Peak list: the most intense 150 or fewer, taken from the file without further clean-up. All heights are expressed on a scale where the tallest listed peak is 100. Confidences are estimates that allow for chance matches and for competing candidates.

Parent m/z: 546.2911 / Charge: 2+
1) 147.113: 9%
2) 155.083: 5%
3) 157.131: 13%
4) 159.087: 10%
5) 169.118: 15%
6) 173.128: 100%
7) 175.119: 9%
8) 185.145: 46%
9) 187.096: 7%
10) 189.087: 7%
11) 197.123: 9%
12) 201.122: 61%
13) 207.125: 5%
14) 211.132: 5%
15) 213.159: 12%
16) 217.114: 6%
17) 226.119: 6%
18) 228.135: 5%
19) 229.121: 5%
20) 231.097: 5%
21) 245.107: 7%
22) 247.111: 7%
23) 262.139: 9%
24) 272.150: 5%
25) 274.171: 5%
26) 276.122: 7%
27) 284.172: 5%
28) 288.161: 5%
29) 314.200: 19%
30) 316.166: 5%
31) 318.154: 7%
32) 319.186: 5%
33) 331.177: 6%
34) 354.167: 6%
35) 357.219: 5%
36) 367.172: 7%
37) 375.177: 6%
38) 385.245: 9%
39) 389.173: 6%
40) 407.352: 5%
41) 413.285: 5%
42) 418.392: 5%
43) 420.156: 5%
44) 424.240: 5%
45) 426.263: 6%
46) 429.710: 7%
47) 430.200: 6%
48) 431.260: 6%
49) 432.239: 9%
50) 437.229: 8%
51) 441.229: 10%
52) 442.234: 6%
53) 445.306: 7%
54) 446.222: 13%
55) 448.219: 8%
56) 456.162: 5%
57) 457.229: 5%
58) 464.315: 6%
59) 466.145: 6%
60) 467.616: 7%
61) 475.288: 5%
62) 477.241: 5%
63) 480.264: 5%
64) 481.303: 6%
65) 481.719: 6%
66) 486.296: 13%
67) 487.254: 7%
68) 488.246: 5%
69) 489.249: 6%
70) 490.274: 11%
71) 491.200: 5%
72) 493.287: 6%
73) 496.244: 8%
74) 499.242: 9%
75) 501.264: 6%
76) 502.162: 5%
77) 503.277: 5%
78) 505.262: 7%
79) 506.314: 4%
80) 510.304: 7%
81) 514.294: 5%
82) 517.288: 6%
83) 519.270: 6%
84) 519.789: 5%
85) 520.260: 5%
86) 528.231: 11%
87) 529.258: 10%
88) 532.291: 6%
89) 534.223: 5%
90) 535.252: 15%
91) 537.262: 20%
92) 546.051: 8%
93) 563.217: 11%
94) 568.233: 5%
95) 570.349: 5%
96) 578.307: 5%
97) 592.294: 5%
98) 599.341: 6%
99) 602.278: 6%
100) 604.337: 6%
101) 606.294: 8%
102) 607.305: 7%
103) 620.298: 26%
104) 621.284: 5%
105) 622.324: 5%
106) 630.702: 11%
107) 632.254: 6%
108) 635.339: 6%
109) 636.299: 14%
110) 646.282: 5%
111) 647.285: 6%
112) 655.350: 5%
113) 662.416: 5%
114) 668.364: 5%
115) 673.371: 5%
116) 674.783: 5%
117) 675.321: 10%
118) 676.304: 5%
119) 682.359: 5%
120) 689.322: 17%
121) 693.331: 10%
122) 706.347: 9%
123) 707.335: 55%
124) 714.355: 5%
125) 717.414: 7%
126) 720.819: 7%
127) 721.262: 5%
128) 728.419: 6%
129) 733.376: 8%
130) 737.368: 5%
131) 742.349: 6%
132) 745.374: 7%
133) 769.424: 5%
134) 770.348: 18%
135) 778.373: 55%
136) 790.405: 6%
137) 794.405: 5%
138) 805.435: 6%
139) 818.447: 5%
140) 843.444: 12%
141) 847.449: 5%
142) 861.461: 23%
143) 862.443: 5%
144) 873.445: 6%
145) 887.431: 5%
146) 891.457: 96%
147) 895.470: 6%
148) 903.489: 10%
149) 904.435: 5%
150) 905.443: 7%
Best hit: SILAATSWDK
Assignment confidence: secure
Not ruled out: nothing close
Modifications: none; Share of listed intensity explained: 32%; Source protein: Mitotic checkpoint protein, BUB3 family protein (TGME49_245470, A0A125YYJ8); Residues: 25-34; Protein's organism: Toxoplasma gondii; Measured neutral mass: 1090.568 Da; Order not shown by the fragments: S1-I2
Peak labels: 147.113 is y1; 173.128 is a2; 201.122 is b2; 262.139 is y2; 385.245 is b4; 437.229 is y8-H2O++; 448.219 is y3; 535.252 is y4; 636.299 is y5; 689.322 is y6-H2O; 707.335 is y6; 778.373 is y7; 873.445 is y8-H2O; 891.457 is y8

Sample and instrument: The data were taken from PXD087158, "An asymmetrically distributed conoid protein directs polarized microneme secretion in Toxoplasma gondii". Organism(s): Toxoplasma gondii ME49. The sample: extract: streptavidin enrichment of biotinylated proteins, in-gel tryptic digest. Proteins were proteolysed with trypsin.